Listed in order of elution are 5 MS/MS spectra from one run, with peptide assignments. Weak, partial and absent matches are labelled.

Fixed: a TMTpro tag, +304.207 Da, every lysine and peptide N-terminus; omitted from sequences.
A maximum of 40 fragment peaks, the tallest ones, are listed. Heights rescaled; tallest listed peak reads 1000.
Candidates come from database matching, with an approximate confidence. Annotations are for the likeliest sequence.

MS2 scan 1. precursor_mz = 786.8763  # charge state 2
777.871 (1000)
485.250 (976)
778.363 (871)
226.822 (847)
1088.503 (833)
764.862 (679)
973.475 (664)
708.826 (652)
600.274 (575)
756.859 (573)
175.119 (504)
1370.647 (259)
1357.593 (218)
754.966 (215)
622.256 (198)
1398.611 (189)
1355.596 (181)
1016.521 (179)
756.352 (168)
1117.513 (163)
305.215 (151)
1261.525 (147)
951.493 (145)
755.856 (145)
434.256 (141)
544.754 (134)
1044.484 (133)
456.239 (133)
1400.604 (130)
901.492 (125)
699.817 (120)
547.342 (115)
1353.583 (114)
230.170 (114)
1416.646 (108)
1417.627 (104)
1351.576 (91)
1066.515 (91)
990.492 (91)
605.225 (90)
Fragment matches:
y1: 175.119
y3: 485.250
y4: 600.274
y9: 1117.513
b1: 456.239
b6: 973.475
b7: 1088.503
parent-H2O(2+): 777.871
parent-NH3(2+): 778.363
cleaved tag: 305.215
Best candidate: EITSTDDFYR plus a sodium ion in place of a proton (+21.982 Da), site not determined, 0.40 or another sequence or form, 0.60

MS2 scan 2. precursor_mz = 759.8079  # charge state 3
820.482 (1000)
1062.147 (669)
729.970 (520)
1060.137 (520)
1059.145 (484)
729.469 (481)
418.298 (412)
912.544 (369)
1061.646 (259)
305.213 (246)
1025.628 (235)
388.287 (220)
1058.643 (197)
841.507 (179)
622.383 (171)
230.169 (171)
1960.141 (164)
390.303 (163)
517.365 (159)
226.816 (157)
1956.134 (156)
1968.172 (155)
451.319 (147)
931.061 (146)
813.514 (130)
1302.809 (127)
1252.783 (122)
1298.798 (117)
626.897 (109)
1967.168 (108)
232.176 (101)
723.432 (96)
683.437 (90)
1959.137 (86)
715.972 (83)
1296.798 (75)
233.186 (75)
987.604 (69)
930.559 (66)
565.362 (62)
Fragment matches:
y1: 451.319
y2: 565.362
y3: 622.383
y4: 723.432
y5: 820.482
y6: 1252.783
y6(2+): 626.897
y7(2+): 683.437
y13(2+): 930.559
b1: 418.298
b2: 517.365
b6: 841.507
b7: 912.544
b8: 1025.628
b9(2+): 729.469
a1: 390.303
a6: 813.514
cleaved tag: 305.213
b9(2+) M+1: 729.970
y13(2+) M+1: 931.061
Best candidate: IVGD[-18.0106]GIAIKPTGNK, 0.85 or another sequence or form, 0.15
Chemical formula: C85[13C]21H180N20[15N]6O27
Precursor error: -0.8 ppm
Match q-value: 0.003

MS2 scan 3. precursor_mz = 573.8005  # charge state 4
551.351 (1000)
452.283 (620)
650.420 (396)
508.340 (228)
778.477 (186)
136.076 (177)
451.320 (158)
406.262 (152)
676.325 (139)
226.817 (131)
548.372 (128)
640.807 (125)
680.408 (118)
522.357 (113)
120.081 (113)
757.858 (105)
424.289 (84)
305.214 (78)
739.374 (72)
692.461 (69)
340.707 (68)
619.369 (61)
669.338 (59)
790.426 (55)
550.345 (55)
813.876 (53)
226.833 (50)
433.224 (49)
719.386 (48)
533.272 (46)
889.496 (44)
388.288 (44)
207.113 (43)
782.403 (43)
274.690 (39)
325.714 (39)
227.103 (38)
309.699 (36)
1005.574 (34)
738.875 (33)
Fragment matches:
y1: 451.320
y2: 508.340
y9(2+): 640.807
y10(2+): 676.325
y11(2+): 757.858
b1: 452.283
b2: 551.351
b3: 650.420
b4: 778.477
y3-NH3: 619.369
a1: 424.289
immonium F: 120.081
immonium Y: 136.076
cleaved tag: 305.214
Best candidate: FVVQYATDSMTSQGK with a sodium ion in place of a proton (+21.982 Da) (unlocalised), 0.90

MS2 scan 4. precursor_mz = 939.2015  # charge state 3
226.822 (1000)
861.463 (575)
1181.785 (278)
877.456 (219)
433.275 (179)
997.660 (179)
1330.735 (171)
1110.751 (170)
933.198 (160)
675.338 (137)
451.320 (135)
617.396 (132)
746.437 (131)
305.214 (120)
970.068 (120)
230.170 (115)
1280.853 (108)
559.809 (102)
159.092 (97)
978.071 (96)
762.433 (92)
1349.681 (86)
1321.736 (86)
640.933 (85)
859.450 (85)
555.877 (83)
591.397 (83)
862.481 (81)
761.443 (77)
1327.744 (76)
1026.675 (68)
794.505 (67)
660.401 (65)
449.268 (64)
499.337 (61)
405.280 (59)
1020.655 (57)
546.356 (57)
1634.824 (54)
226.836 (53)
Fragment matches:
y1: 451.320
y3: 997.660
y3(2+): 499.337
y4: 1110.751
y4(2+): 555.877
y5: 1181.785
y5(2+): 591.397
y6: 1280.853
y6(2+): 640.933
y11(2+): 978.071
b1: 433.275
b2: 546.356
b3: 617.396
b4: 746.437
b5: 861.463
b9: 1349.681
b11: 1634.824
a1: 405.280
parent-H2O(3+): 933.198
immonium W: 159.092
cleaved tag: 305.214
Best candidate: QLAEDP[+15.9949]FNNWVALNKK, 0.60 or QLAEDPFNNW[+15.9949]VALNKK, 0.05 or another sequence or form, 0.35
Localization is not certain.

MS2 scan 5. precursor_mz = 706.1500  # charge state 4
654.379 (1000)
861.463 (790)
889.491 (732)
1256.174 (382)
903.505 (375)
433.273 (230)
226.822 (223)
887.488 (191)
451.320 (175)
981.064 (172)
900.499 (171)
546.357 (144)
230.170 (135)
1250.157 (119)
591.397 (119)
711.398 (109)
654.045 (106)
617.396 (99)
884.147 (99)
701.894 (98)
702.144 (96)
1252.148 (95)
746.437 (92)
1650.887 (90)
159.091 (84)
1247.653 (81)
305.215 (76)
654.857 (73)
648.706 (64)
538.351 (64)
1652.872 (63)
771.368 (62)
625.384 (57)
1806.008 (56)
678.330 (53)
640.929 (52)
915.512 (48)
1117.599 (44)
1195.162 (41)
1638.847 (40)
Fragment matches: none
Best candidate: no reliable match

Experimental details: Enzyme used for proteolysis: trypsin. Instrument used: Orbitrap Fusion Lumos.